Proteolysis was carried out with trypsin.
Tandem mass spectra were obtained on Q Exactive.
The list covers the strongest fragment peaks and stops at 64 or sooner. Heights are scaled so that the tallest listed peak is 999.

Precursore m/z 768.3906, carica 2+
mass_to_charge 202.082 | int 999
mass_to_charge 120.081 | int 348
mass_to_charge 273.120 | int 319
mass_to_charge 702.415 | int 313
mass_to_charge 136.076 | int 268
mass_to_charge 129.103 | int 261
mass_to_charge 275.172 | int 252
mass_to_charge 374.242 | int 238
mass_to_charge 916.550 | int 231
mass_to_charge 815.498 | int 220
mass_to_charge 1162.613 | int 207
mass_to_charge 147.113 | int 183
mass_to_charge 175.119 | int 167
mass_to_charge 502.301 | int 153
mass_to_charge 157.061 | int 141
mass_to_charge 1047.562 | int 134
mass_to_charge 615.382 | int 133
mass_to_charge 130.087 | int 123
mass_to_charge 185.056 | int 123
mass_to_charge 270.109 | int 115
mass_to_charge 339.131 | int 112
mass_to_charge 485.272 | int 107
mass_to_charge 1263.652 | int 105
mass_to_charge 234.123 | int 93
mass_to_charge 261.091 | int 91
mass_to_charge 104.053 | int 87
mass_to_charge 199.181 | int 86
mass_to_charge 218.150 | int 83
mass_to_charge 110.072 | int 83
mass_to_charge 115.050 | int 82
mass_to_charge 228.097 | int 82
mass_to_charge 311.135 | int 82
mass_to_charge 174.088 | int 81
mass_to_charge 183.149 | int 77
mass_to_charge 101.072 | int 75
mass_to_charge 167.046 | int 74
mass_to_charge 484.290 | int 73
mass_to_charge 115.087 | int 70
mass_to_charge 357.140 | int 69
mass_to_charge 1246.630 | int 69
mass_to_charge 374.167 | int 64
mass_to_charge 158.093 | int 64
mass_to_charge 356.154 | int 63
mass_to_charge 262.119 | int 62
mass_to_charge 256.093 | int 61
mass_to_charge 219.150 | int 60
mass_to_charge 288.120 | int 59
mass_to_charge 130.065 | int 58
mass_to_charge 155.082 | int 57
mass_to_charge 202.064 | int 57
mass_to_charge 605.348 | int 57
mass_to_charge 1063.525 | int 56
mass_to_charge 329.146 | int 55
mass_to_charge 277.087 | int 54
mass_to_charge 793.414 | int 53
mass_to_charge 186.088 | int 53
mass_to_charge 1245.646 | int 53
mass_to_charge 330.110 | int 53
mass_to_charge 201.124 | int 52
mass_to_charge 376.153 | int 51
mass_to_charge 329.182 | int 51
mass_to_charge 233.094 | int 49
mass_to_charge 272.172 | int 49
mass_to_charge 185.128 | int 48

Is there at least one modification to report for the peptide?
None.

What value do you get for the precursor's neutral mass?
The expression (m/z − 1.00728) × 2 evaluates to 1534.767 Da.

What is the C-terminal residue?
K, that is, lysine.

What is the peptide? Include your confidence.
SNATDMTLSIQVGAK (high, 99%)

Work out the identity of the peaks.
101.07 -> Q immonium | 104.05 -> M immonium | 129.10 -> y1-H2O | 130.09 -> y1-NH3 | 147.11 -> y1 | 158.09 -> int(NA-CO) | 174.09 -> a2 | 185.06 -> b2-NH3 | 186.09 -> int(NA) | 201.12 -> y2-NH3 | 202.08 -> b2 | 218.15 -> y2 | 233.09 -> int(MT) | 256.09 -> b3-NH3 | 270.11 -> int(ATD-H2O) | 273.12 -> b3 | 275.17 -> y3 | 288.12 -> int(ATD) | 329.18 -> int(SIQ) | 356.15 -> b4-H2O | 357.14 -> b4-NH3 | 374.17 -> b4 | 374.24 -> y4 | 485.27 -> y5-NH3 | 502.30 -> y5 | 615.38 -> y6 | 702.42 -> y7 | 815.50 -> y8 | 916.55 -> y9 | 1162.61 -> y11 | 1245.65 -> y12-H2O | 1246.63 -> y12-NH3 | 1263.65 -> y12

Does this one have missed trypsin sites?
Missed cleavages: none.

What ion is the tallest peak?
That's b2 at m/z 202.082, in other words the first 2 residues (SN), charge 1+.